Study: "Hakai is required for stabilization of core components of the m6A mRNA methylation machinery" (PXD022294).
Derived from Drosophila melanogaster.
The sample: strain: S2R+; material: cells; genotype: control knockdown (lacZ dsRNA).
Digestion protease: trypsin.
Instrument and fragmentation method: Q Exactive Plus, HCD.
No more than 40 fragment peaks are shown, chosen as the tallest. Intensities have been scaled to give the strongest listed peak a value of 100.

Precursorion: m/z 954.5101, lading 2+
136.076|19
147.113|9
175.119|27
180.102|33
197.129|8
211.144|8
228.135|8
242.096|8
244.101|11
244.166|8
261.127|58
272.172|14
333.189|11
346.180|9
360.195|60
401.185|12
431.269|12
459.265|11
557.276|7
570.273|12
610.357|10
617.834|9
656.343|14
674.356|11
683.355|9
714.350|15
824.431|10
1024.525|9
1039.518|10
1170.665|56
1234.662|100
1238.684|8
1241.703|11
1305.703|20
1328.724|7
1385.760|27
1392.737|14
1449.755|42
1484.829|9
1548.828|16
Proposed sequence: LM(+15.99)VVGSAPLAGNVLTFM(+15.99)R - 0.99
Molecular formula: C84H142N22O24S2
Calculated monoisotopic mass: 1907.0009 Da
Precursor mass error: +2.5 ppm
Measured neutral mass: 1907.006 Da
Order not fixed by the main ion series: L1-M2, P8-L9, A10-V13, T15-M17
What each peak is: y1 175.119 | b2-CH4SO 197.129 | int(PL) 211.144 | b2 261.127 | int(M(+15.99)VV) 346.180 | b3 360.195 | a4 431.269 | b4 459.265 | y4 570.273 | b7-CH4SO 610.357 | y11^2+ 617.834 | b7-H2O 656.343 | b7 674.356 | y5 683.355 | y9 1024.525 | y11-CH4SO 1170.665 | y11 1234.662 | y12-CH4SO 1241.703 | y12 1305.703 | y14-CH4SO 1385.760 | y13 1392.737 | y14 1449.755 | y15-CH4SO 1484.829 | y15 1548.828